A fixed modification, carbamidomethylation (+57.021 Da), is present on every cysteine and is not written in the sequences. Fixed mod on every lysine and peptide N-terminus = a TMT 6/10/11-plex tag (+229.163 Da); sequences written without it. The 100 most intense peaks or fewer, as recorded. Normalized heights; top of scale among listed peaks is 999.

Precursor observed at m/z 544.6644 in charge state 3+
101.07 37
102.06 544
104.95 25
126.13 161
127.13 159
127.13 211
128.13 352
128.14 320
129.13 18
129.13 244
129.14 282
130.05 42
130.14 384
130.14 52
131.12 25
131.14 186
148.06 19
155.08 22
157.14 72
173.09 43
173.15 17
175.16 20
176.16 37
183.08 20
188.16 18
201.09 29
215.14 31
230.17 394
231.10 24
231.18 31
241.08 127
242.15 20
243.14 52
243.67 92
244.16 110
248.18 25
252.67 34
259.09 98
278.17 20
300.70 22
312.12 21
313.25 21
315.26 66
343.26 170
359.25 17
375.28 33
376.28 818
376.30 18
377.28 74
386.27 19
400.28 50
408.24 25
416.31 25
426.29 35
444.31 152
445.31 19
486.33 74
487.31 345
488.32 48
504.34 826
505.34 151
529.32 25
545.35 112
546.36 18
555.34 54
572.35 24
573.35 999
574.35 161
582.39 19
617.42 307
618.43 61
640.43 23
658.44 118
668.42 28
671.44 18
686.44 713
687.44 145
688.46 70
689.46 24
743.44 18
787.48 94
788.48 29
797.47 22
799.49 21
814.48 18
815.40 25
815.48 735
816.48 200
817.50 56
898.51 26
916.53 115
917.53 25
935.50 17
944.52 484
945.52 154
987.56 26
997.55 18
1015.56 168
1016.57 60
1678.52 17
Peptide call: LTELEEALQK [confident]
Mods: only the fixed ones
Elemental formula: C67[13C]8H128N14[15N]2O23
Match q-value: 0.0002
Source protein: Keratin, type II cytoskeletal 5 (Krt5, Q922U2)
Measured neutral mass: 1630.971 Da
Stretches of unproven order: none
Ion assignments: 101.07 immonium Q | 102.06 immonium E | 126.13 reporter ion | 127.13 reporter ion | 127.13 reporter ion | 128.13 reporter ion | 128.14 reporter ion | 129.13 reporter ion | 129.13 reporter ion | 129.14 reporter ion | 130.14 reporter ion | 130.14 reporter ion | 131.14 reporter ion | 173.09 internal EA-CO | 183.08 internal EA-H2O | 201.09 internal EA | 215.14 internal EL-CO | 230.17 whole tag | 231.10 internal TE | 231.18 whole tag M+1 | 241.08 internal EE-H2O | 242.15 internal LQ | 243.14 internal EL | 244.16 y2-NH3++ | 252.67 y2++ | 259.09 internal EE | 300.70 y3-NH3++ | 315.26 a1 | 343.26 b1 | 359.25 y1-NH3 | 376.28 y1 | 377.28 y1 M+1 | 416.31 a2 | 426.29 b2-H2O | 444.31 b2 | 445.31 b2 M+1 | 486.33 y2-H2O | 487.31 y2-NH3 | 488.32 y2-NH3 M+1 | 504.34 y2 | 505.34 y2 M+1 | 555.34 b3-H2O | 573.35 b3 | 574.35 b3 M+1 | 617.42 y3 | 618.43 y3 M+1 | 658.44 a4 | 668.42 b4-H2O | 671.44 y4-NH3 | 686.44 b4 | 687.44 b4 M+1 | 688.46 y4 | 689.46 y4 M+1 | 787.48 a5 | 788.48 a5 M+1 | 797.47 b5-H2O | 799.49 y5-H2O | 815.48 b5 | 816.48 b5 M+1 | 817.50 y5 | 916.53 a6 | 917.53 a6 M+1 | 944.52 b6 | 945.52 b6 M+1 | 987.56 a7 | 997.55 b7-H2O | 1015.56 b7 | 1016.57 b7 M+1

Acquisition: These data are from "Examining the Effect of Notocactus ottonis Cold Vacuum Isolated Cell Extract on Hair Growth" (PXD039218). Enzyme used for proteolysis: trypsin. MS2 spectra: HCD, acquired on Q Exactive.